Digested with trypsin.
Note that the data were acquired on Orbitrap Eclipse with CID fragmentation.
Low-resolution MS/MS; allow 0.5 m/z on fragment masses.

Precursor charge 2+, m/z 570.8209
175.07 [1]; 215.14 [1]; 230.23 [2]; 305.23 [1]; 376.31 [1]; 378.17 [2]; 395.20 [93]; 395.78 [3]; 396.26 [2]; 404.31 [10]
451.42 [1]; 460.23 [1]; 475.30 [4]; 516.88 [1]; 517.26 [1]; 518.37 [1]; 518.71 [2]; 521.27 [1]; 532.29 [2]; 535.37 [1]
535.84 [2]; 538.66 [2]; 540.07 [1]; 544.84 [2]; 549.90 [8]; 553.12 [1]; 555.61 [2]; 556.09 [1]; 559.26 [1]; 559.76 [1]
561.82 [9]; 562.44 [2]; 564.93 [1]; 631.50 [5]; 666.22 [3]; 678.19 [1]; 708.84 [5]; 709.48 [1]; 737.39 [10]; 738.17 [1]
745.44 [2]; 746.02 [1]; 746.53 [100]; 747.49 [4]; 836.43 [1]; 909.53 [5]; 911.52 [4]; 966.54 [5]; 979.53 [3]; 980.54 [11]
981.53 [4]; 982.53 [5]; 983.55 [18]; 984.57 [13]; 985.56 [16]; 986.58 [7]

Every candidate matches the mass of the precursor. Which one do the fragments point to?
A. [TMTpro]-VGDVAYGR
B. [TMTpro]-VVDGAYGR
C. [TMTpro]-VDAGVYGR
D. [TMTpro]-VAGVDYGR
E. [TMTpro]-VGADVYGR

Candidate D, [TMTpro]-VAGVDYGR. b and y ions matched in the spectrum: 8 for A, 7 for B, 7 for C, 12 for D and 9 for E.

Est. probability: 0.99
Fragment ions: y3 (395.20), y6 (666.22), y7 (737.39), b1 (404.31), b2 (475.30), b4 (631.50), b5 (746.53), b6 (909.53), b7 (966.54), prec-H2O 2+ (561.82), b5 13C (747.49)